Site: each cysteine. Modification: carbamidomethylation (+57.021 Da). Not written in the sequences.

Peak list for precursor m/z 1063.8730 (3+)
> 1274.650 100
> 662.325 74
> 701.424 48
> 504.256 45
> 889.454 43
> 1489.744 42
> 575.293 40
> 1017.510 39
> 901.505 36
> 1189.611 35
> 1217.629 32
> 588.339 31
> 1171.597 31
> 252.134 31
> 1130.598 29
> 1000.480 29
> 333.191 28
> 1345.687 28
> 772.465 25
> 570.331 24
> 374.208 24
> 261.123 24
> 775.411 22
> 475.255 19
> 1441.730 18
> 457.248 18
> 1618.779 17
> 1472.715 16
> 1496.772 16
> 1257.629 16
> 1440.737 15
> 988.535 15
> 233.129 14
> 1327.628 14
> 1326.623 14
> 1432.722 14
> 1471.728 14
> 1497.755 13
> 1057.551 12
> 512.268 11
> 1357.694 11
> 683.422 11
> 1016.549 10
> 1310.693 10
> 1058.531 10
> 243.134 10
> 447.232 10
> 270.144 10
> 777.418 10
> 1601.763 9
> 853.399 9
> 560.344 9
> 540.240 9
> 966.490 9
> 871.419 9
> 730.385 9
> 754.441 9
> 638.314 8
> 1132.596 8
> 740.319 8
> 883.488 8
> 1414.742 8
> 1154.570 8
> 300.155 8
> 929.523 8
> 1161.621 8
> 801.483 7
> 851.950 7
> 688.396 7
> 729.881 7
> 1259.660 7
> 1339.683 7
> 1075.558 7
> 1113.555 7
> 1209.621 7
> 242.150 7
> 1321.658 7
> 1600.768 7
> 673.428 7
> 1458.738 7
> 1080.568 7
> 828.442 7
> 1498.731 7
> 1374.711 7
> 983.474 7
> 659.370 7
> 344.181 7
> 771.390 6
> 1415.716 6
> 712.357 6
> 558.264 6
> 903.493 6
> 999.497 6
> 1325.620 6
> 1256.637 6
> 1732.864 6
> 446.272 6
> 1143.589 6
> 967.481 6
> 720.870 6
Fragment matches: 333.191 y2 +WK | 447.232 y3 +N | 504.256 y4 +G | 575.293 y5 +A | 662.325 y6 +S | 775.411 y7 +L | 889.454 y8 +N | 1017.510 y9 +Q | 1130.598 y10 +L | 1217.629 y11 +S | 1274.650 y12 +G | 1345.687 y13 +A | 1432.722 y14 +S | 1489.744 y15 +G | 1618.779 y16 +E | 261.123 b2 +PY | 374.208 b3 +L | 475.255 b4 +T | 588.339 b5 +L | 701.424 b6 +L | 772.465 b7 +A | 901.505 b8 +E | 988.535 b9 +S | 1075.558 b10 +S | 1189.611 b11 +N | 1357.694 b13 +PA | 1458.738 b14 +T | 558.264 y5-NH3 | 999.497 y9-H2O | 1000.480 y9-NH3 | 1256.637 y12-H2O | 1257.629 y12-NH3 | 1471.728 y15-H2O | 1472.715 y15-NH3 | 1600.768 y16-H2O | 1601.763 y16-NH3 | 457.248 b4-H2O | 570.331 b5-H2O | 883.488 b8-H2O | 1057.551 b10-H2O | 1171.597 b11-H2O | 1339.683 b13-H2O | 1440.737 b14-H2O | 1441.730 b14-NH3 | 233.129 a2 | 560.344 a5 | 673.428 a6 | 1161.621 a11 | 242.150 int LQ | 243.134 int LE | 252.134 int PAT-H2O | 270.144 int PAT | 300.155 int LEG | 344.181 int TLE | 512.268 int PATLE
Candidates:
* PYLTLLAESSNPATLEGSAGSLQNLSAGNWK | 99%
Molecular formula: C140H221N37O48
Precursor error: -0.6 ppm
Share of listed intensity explained: 76%
Bonds covered: 27 of 30
Species: Homo sapiens
Measured neutral mass: 3188.597 Da

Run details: Sampled organism(s): Homo sapiens. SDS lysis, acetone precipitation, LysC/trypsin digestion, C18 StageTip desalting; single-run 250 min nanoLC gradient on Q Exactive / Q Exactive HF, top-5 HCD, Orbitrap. Conditions of this sample: material: high-grade serous ovarian tumour tissue; clinical group: high-grade serous ovarian cancer. Digested with trypsin. Fragmentation technique: HCD.